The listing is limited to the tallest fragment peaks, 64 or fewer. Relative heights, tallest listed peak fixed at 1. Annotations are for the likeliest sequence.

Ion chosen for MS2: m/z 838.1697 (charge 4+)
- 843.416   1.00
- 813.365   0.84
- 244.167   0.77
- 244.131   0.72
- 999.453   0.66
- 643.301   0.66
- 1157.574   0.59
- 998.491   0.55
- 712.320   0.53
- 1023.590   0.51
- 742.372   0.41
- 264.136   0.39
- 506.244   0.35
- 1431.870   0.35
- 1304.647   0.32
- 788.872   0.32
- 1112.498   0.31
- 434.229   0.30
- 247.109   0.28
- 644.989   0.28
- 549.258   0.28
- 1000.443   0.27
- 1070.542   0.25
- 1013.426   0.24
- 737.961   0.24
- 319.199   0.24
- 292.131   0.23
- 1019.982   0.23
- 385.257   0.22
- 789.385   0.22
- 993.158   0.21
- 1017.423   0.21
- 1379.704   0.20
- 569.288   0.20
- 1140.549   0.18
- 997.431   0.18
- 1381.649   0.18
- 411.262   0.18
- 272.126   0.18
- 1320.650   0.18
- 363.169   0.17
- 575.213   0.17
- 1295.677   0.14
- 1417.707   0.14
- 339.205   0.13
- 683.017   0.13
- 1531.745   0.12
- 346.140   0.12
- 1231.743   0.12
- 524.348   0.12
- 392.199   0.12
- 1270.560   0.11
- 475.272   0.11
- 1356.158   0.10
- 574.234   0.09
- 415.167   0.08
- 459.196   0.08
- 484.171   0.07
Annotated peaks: 392.199 y3 +NMK | 506.244 y4 +N | 643.301 y5 +H | 742.372 y6 +V | 843.416 y7 +T | 1070.542 y9 +NI | 1157.574 y10 +S | 1304.647 y11 +F | 1417.707 y12 +L | 1531.745 y13 +N | 998.491 y26+++ | 569.288 b5 | 644.989 b17+++ | 1140.549 b20++ +LFS | 363.169 y6-NH3++ | 339.205 b3-H2O
Call: IDKPDAASEDELRQHLNLFSNITVHNNMK [0.90]
PTMs: none
Formula: C143H229N43O48S
Theoretical neutral mass: 3348.6521 Da
Precursor mass error: -0.7 ppm
Matched intensity: 33%
Cleavages seen: 12 of 28
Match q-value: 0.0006
Protein: Small GTP-binding protein sar1 (PF3D7_0416800, Q8I1S0)
Neutral mass: 3348.650 Da

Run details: Biological source: Plasmodium falciparum 3D7. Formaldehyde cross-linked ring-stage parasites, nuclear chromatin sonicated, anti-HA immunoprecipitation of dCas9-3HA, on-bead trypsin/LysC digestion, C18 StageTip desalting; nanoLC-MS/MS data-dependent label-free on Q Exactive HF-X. Proteolysis was carried out with trypsin. The spectra come from Q Exactive HF-X, and fragmentation was by HCD.